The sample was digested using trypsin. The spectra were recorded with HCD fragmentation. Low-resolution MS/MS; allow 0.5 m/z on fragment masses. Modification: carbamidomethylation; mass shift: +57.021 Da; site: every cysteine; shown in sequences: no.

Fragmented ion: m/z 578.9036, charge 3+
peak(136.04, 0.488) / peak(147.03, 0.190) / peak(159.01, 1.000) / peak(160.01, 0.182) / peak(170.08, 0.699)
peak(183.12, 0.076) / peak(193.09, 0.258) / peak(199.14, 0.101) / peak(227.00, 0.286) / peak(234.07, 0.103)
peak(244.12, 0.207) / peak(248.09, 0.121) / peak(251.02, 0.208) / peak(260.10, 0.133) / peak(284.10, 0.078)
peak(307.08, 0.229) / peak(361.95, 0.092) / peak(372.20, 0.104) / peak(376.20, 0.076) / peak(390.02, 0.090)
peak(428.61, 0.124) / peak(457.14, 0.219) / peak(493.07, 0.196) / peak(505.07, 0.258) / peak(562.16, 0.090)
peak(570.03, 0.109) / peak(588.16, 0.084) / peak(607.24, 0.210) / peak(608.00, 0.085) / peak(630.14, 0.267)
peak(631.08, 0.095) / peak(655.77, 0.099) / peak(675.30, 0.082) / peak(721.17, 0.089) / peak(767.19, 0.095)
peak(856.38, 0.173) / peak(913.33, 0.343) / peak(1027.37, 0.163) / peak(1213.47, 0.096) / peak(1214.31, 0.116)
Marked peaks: 159.01 [imm(W)]; 136.04 [imm(Y)]; 913.33 [y7]; 630.14 [y4]; 505.07 [b4-17 or y8-18^2+]; 307.08 [y2]; 457.14 [y7^2+]; 607.24 [y10^2+]; 244.12 [b2]; 493.07 [y3]; 147.03 [y1]; 856.38 [y6]; 1027.37 [y8]; 428.61 [y6^2+]; 655.77 [y11-18^2+]; 1213.47 [y10]; 631.08 [y4 13C]
Possible sequences:
1. WGYDGENGPEHWCK (99%)
Calculated monoisotopic mass: 1733.6893 Da
Precursor error: -0.2 ppm
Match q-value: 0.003
Neutral mass: 1733.689 Da
Cleavage: one end was not made by the enzyme
Residues whose order the peaks leave open: W1-G2, Y3-D4, G5-E6, P9-E10